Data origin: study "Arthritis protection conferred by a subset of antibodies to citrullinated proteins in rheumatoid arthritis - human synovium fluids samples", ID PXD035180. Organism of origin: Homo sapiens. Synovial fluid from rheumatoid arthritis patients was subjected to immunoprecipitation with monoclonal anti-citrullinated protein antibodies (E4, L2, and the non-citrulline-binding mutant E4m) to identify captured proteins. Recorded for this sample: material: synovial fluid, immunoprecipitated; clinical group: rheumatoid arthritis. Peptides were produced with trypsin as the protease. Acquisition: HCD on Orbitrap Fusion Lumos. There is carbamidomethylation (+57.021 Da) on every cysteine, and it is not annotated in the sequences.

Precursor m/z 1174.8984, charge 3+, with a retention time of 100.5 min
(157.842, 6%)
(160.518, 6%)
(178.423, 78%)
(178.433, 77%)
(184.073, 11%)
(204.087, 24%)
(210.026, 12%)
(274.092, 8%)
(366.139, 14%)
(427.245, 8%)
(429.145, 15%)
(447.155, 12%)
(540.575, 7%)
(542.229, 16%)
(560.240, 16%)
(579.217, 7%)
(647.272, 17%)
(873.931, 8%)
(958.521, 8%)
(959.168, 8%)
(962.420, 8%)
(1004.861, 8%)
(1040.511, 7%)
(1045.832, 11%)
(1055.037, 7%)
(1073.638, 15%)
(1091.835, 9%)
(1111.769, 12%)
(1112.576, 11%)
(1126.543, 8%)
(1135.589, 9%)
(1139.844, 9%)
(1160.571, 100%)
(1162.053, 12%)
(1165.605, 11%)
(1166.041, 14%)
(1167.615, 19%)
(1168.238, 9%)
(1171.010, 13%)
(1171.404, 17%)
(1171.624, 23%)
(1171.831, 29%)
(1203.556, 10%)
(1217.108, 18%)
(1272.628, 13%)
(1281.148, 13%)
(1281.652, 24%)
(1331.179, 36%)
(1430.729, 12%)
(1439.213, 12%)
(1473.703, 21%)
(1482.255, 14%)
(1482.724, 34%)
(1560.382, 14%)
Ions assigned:
429.15	b4-H2O
447.16	b4
542.23	b5-H2O
560.24	b5
647.27	b6
962.42	b9
1160.57	y21++
1203.56	b11
1217.11	y22++
1272.63	y23-NH3++
1281.15	y23++
1281.65	y23++ 13C
1473.70	y27-NH3++
1482.26	y27++
Top candidate: (-17.03)-QSM(+15.99)TLSSEVQIPDFDVDLGTILRVNDESTEGK (confidence 60%)
Observed mass: 3521.673 Da